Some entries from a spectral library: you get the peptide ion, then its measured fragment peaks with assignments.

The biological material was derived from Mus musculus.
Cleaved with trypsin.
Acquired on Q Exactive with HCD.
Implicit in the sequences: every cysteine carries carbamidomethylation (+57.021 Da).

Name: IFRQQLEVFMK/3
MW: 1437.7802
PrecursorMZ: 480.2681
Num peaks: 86
101.072 5 imm(Q)
102.056 4 imm(E)
104.053 12 imm(M)
110.072 24
115.101 2
120.081 89 imm(F)
129.103 45 y1-H2O
130.050 4
130.087 40 y1-NH3
134.993 25
136.076 31
147.077 17
147.113 65 y1
150.446 2
155.082 3
157.134 3
166.965 3
169.097 3
175.120 3
183.113 5
185.165 2
187.145 3
191.118 13
197.129 3
201.124 11 int. EV-CO
219.113 20
219.150 4 int. VF-CO
229.119 4 int. EV
233.165 19 a2
235.145 3
243.134 3 int. LE
245.128 3
247.146 4 int. VF
260.198 10
261.201 12
278.154 38 y2
281.678 15
287.150 3
314.168 3
314.681 3
323.196 3
337.155 4
358.174 3
371.226 9
376.184 3
379.738 11
382.177 11
382.713 2
417.262 5 b3
425.223 21 y3
432.236 4 int. FRQ
437.250 3
449.258 3
451.251 3
462.235 13
473.223 2
524.292 22 y4
532.300 4
545.325 3 b4
547.793 5
551.316 4
560.294 11 int. FRQQ
589.822 28 y9++
597.407 4
610.329 3
615.788 3
635.324 3 y5-H2O
638.317 3
646.334 5
653.335 22 y5
654.847 25 y10-NH3++
663.356 100 y10++
673.379 25 b5
754.415 3
766.416 6 y6
774.418 4
802.428 17
803.419 3
873.491 3
901.491 19
915.508 3 b7
1022.562 3
1048.549 14
1159.936 3
1179.593 9
1241.349 3
Probability: 99%

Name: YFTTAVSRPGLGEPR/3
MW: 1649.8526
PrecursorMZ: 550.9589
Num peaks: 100
115.087 2
119.049 5
120.081 40 imm(F)
129.103 35
130.050 2
130.065 2
130.086 8
136.065 2
136.076 70 imm(Y)
141.066 2
143.118 2 int. AV-CO
147.113 11
157.097 2
159.077 4 int. GE-CO
159.091 2
159.113 2
171.113 2 int. AV
173.129 5
175.072 2
175.120 8 y1
176.108 2
183.113 2
185.092 4
185.129 2
185.165 2
187.072 2 int. GE
198.088 2
199.108 2 int. EP-CO
199.181 2
201.124 7
221.129 5 int. FT-CO
225.098 5
226.084 2
226.119 4
226.154 2
227.104 2 int. EP
243.109 6
248.161 2
249.123 2 int. FT
255.145 5 y2-NH3
256.129 2
272.172 47 y2
274.187 10
275.210 3
283.145 49 a2
311.139 12 b2
311.172 5
335.194 5
338.183 2
339.167 5
356.195 3
412.189 2 b3
415.226 7
434.263 5
446.200 2
452.252 2
479.240 2
484.769 10 y9++
490.604 4
498.703 2
501.809 2
517.260 2
524.800 2
532.320 4
533.315 7
534.304 17 y10++
539.286 2
542.806 23
544.956 2 precursor-H2O+++
545.299 2
563.303 5
569.822 26 y11++
616.346 3
620.346 33 y12++
634.343 25
648.859 2
652.857 2
653.851 2
654.323 2
661.864 5 y13-H2O++
670.869 100 y13++
675.862 5
700.415 3
725.396 8 y7
735.394 8 y14-H2O++
744.405 19 y14++
747.429 15
750.936 4
796.428 2
829.428 2
839.461 2
860.514 8
867.474 4
874.498 7
896.903 2
968.528 4 y9
969.504 2
1048.591 2
1069.555 12
1101.613 2
Probability: 99%

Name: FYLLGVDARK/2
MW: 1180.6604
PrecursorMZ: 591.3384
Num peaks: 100
84.045 17
84.082 44 imm(K-NH3)
84.086 3
84.272 3
86.097 100 imm(L/I)
86.103 3
87.056 3
96.896 3
101.072 9
102.056 14
104.053 10
110.072 59
115.087 3
120.081 60 imm(F)
120.090 3
129.103 40 y1-H2O
130.065 3
130.087 22 y1-NH3
131.118 7
132.081 7
134.994 6
136.076 47 imm(Y)
136.086 3
141.103 7
146.064 3
147.113 31 y1
159.092 18
167.094 3
169.098 4
170.060 16
174.058 3
175.119 8
185.092 3
195.088 15
197.129 7
199.181 12 int. LL-CO
200.141 3
201.124 11
210.026 3
214.120 3
215.140 6
217.082 11
218.151 3
227.104 3
227.176 6 int. LL
239.115 3
242.151 11
244.094 3
244.166 6
245.077 7
248.160 13
251.176 3
255.150 3
264.110 7
265.119 6
270.145 3
272.176 10
277.156 3 int. YL
283.145 60 a2
305.692 3
311.140 62 b2
311.173 3
352.209 4
357.110 4
374.252 17 y3
379.732 3 y7++
423.710 3
424.224 26 b3
436.222 7
436.275 11 y8++
489.277 3 y4
517.275 7
563.269 3
572.002 8
572.343 3
573.261 3
574.299 3
582.791 3
588.348 8 y5
600.342 3
607.247 3
623.805 3
630.357 6
645.268 3
645.369 55 y6
648.313 3
667.361 7
708.377 8
727.815 3
743.889 3
755.916 6
758.454 42 y7
788.461 3
792.425 10
792.925 11
820.468 7
823.453 3
871.538 30 y8
919.481 7
988.510 6
Probability: 95%

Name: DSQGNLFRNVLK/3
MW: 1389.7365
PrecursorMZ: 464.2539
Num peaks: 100
96.898 3
97.040 3
98.025 3
101.072 21 imm(Q)
105.066 6
110.072 2
112.040 3
115.051 10
120.081 6 imm(F)
129.066 6
129.103 29 y1-H2O
130.050 29
130.087 29 y1-NH3
139.050 7
147.113 44 y1
157.061 15
158.045 3
169.061 3
172.072 7 int. GN
175.072 65 a2
181.061 4
184.072 2
185.056 15 b2-H2O
186.088 3 int. QG
198.088 3 int. SQ-H2O
202.083 13
203.067 21 b2
216.098 4 int. SQ
220.094 2
226.083 2
228.659 2
242.187 3 y2-H2O
260.197 18 y2
283.104 8
285.157 2 int. GNL
295.104 3
296.089 2
313.114 10 b3-H2O
315.210 3 y5++
368.194 2
378.712 3
387.226 6
388.743 11 y6++
390.897 12
392.710 4
396.189 4
404.557 5
408.559 3
414.229 5
415.714 2
418.222 2 int. FRN
420.232 5
423.236 2
423.567 3
437.238 4
442.250 3
442.744 3
445.285 7 y7++
446.900 3
451.255 3
452.574 3
456.246 4
458.250 3 precursor-H2O+++
502.304 8 y8++
512.789 3
522.303 6 y9-NH3++
530.818 100 y9++
577.327 3
577.822 3
585.841 15
586.335 65 y10-NH3++
594.847 40 y10++
599.836 1
611.840 2
620.845 3
629.405 3 y5
629.845 2 y11-NH3++
630.376 5
634.347 5
638.366 6 y11++
643.357 9
702.365 4
759.448 2 y6-NH3
773.449 4
776.479 9 y6
801.437 13
813.402 7
884.473 2
886.520 4
889.560 6 y7
912.467 8
914.521 14
929.500 4
1003.601 2 y8
1014.592 2
1025.559 8
1026.547 3
1042.582 6
1043.572 2
1060.620 3 y9
Probability: 99%

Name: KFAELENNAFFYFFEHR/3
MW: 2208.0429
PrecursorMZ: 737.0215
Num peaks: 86
155.119 5
173.129 21
175.120 26 y1
185.164 6
187.145 6
199.181 10
201.123 35
215.139 6
219.114 6 int. FA
227.176 9
229.119 4
229.440 14
229.463 22
231.150 6
240.137 5
244.168 4
244.701 4
257.960 5
258.146 6
267.149 5 int. FF-CO
281.288 4
283.145 25 int. FY-CO
295.144 5 int. FF
303.181 4
311.139 6 int. FY
312.180 40 y2
314.210 9
334.678 6
344.144 5
368.183 18 y5++
392.192 7
423.202 5
440.236 28
441.223 22 y3
449.717 9 y6++
473.737 27 b8++
476.255 9 b4
498.272 7
499.301 7
509.254 24 b9++
523.252 6 y7++
527.997 5
541.272 5
545.309 7
550.273 25
555.264 8
560.286 5
588.288 49 y4
589.303 6
589.329 6 b5
596.784 7 y8++
606.813 9
627.353 5
668.346 26
703.358 6
718.374 10 b6
729.350 5 b12-NH3++
730.712 6
735.358 82 y5
756.396 7
766.371 5
768.413 6
783.375 69
787.395 5
821.350 5
823.707 5
832.423 20 b7
861.436 8
864.471 5
882.445 75
898.422 100 y6
900.537 7
946.462 28 b8
984.528 9
995.529 25
1000.484 8 b9-NH3
1017.503 42 b9
1045.490 98 y7
1047.519 28
1099.541 71
1148.544 5
1164.573 36 b10
1192.562 50 y8
1212.626 55
1311.648 10 b11
1325.714 17
Probability: 99%

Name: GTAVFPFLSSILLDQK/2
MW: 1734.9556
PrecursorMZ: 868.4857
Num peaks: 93
120.081 11 imm(F)
129.103 6 y1-H2O
136.076 2
140.069 1
140.081 7
140.193 3
141.066 7 b2-H2O
143.118 6 int. AV-CO
147.113 3 y1
156.423 2
159.077 2 b2
167.082 5
171.113 3 int. AV
173.129 3 int. LS-CO
201.124 2 int. LS
205.098 1
212.103 47 b3-H2O
217.134 8 int. FP-CO
219.150 2 int. VF-CO
228.507 2
230.114 12 b3
243.111 2
245.129 9 int. FP
247.146 2 int. VF
254.150 1
257.161 3 y2-H2O
258.146 4 y2-NH3
259.145 2
273.160 2
275.172 8 y2
283.177 5
284.160 3
288.134 7
291.166 2
301.188 22 a4
306.145 4
311.172 4 b4-H2O
314.151 3
329.183 26 b4
331.178 2
332.162 8
333.158 2
349.188 3
358.213 6 int. PFL
359.172 11
360.193 3
377.137 1
377.182 13
387.204 2
390.200 7 y3
392.196 2 int. FPF
403.238 3
413.219 3
427.236 3
430.247 6
431.230 10
445.244 3 int. PFLS
448.257 15 a5
458.240 11 b5-H2O
476.251 8 b5
496.314 2
503.285 8 y4
505.274 2
514.267 2
532.275 2 int. PFLSS
616.369 11 y5
618.350 2
627.347 5
630.865 15 y11++
645.362 5 int. PFLSSI
704.399 14 y12++
729.456 5 y6
740.432 2
758.448 6
816.486 7 y7
853.514 2
859.487 2 precursor-H2O++
871.531 4
903.517 19 y8
986.560 10
987.549 3
1003.570 2
1005.060 1
1016.600 14 y9
1114.618 2
1133.626 4
1163.673 9 y10
1242.713 3 y11-H2O
1260.723 100 y11
1407.792 30 y12
1506.856 2 y13
1532.847 2
1533.852 2
Probability: 99%